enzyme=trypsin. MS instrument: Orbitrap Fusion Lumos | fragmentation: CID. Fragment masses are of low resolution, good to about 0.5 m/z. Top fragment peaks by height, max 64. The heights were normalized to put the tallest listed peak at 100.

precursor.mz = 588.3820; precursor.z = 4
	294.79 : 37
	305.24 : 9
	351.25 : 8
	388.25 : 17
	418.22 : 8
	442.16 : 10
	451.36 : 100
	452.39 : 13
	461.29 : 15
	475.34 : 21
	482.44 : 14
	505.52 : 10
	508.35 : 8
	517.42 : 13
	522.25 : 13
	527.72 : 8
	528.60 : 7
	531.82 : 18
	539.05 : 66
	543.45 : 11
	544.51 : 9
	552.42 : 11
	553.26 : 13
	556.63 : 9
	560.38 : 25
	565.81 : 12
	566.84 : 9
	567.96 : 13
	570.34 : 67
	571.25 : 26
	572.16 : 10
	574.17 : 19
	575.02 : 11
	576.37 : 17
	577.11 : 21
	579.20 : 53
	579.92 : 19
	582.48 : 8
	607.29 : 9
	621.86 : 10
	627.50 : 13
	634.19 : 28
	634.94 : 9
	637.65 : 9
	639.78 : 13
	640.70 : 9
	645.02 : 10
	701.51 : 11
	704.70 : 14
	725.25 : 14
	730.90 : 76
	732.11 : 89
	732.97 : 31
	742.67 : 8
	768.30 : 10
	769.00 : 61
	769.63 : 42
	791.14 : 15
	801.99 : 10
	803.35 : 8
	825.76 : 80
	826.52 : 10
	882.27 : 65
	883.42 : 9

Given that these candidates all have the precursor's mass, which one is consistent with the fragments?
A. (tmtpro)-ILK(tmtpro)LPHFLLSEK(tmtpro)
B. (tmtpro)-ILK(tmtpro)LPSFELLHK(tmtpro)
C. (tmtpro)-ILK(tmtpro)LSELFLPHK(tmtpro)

Final answer: B, (tmtpro)-ILK(tmtpro)LPSFELLHK(tmtpro). Matches among the b and y ions: 10 for A, 16 for B and 12 for C.

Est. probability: 0.99
Ions assigned: {"y1": 451.36, "y2^2+": 294.79, "y3": 701.51, "y3^2+": 351.25, "b1": 418.22, "b3^2+": 482.44, "b4^2+": 539.05, "b7^2+": 704.70, "b8^2+": 769.00, "b9^2+": 825.76, "b10^2+": 882.27, "y2-H2O": 570.34, "y1 iso1": 452.39, "y2-H2O iso1": 571.25}